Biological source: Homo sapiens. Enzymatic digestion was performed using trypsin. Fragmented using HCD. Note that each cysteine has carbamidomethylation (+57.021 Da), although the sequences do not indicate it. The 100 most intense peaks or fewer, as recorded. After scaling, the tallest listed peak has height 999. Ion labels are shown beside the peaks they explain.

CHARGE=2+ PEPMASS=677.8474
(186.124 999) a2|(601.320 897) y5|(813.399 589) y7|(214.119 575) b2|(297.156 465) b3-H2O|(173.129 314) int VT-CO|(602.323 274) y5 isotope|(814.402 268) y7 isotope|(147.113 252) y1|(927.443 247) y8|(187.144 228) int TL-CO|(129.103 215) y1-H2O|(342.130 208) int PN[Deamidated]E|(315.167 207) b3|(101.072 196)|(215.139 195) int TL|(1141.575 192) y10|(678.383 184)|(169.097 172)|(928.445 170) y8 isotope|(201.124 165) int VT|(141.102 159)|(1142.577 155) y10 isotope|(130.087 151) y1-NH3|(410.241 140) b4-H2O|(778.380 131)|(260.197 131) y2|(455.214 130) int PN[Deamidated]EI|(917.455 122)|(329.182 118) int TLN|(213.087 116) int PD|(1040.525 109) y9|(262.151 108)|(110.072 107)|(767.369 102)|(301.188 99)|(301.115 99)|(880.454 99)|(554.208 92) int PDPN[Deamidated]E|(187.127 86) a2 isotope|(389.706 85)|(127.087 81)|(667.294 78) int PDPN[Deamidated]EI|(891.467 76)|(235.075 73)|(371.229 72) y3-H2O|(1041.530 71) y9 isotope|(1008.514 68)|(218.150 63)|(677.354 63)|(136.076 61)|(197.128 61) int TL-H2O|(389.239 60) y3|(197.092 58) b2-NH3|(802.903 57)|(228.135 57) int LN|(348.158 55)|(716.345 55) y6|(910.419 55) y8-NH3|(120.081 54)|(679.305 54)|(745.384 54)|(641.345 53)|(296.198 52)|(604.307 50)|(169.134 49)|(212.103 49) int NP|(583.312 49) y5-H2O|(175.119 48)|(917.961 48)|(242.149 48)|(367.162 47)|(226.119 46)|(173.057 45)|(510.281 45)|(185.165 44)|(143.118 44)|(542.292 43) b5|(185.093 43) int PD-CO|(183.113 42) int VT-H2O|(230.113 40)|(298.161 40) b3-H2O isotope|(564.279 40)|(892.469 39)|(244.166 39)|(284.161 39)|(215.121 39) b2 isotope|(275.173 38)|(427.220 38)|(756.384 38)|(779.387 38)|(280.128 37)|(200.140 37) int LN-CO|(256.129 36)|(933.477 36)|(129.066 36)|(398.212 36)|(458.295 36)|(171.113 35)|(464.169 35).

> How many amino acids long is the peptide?
Residue count: 12.

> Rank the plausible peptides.
NVTLNPDPN[Deamidated]EIK, 99%

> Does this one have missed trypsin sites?
No.

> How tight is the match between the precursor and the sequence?
We calculate m/z 677.8461, so the error is +1.9 ppm.